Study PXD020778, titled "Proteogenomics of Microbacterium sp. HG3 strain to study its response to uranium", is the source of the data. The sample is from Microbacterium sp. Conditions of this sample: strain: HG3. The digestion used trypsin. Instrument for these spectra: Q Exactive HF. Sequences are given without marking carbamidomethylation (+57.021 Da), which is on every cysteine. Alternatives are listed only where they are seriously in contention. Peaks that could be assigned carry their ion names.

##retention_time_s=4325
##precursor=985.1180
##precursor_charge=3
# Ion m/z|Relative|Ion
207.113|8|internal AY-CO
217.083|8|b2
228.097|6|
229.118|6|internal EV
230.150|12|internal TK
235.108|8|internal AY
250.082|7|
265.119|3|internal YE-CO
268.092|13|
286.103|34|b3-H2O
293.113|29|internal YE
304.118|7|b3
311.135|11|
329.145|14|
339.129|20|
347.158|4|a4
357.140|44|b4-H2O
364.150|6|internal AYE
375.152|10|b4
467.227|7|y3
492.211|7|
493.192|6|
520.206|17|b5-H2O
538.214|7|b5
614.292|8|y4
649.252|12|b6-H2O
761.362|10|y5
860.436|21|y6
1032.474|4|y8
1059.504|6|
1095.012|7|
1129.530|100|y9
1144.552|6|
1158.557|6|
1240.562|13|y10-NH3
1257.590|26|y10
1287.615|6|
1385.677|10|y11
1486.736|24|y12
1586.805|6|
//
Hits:
1. ESSAYEVEEDGATVTKQPGDVFFYER | confident
PTMs: none; Calculated monoisotopic mass: 2952.3301 Da; Intensity explained: 78%; Bonds covered: 13 of 25; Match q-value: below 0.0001; Stretches of unproven order: E1-S2, E6-V14, G19-D20, Y24-R26